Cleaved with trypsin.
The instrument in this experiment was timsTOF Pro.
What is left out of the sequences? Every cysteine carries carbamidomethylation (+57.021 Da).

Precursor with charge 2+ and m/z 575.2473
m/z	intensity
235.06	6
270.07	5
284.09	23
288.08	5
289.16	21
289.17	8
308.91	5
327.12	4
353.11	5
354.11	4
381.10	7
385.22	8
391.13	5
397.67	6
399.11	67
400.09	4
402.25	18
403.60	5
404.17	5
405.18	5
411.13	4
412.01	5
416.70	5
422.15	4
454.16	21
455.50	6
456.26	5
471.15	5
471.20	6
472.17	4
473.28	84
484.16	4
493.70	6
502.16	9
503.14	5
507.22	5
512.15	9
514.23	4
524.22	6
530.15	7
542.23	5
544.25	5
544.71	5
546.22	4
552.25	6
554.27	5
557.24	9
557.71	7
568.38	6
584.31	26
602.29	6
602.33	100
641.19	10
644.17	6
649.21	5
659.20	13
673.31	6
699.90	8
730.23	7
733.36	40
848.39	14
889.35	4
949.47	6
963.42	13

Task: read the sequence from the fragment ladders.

Precursor: m/z 575.2473; charge: 2+; neutral mass: 1148.480 Da.

The y ladder begins at 19.018 (water plus a proton) and is read from the C-terminus:
y2 289.16: +270.14 = a gap that fits N + R (order open)
y3 402.25: +113.09 = L/I
y4 473.28: +71.03 = A
y5 602.33: +129.05 = E
y6 733.36: +131.03 = M
y7 848.39: +115.03 = D
y8 963.42: +115.03 = D
The last y ion falls 186.07 short of MH+, which corresponds to a gap that fits W, or A + D, or E + G (order open)

What the steps support is <gap 186.07>DDMEAL<gap 270.14>; they leave the rest open. Any L could be I.

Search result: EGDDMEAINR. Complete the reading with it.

186.07 Da is EG, whose residues add up to 186.064.
270.14 Da is NR, whose residues add up to 270.144.
Total: 1148.477 Da calculated, 1148.480 Da from the precursor.

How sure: very strong, 99%
Assignments:
284.09,b3-H2O
288.08,internal GDD
289.16,y2
385.22,y3-NH3
399.11,b4-H2O
402.25,y3
456.26,y4-NH3
473.28,y4
530.15,b5-H2O
584.31,y5-H2O
602.33,y5
659.20,b6-H2O
730.23,b7-H2O
733.36,y6
848.39,y7
963.42,y8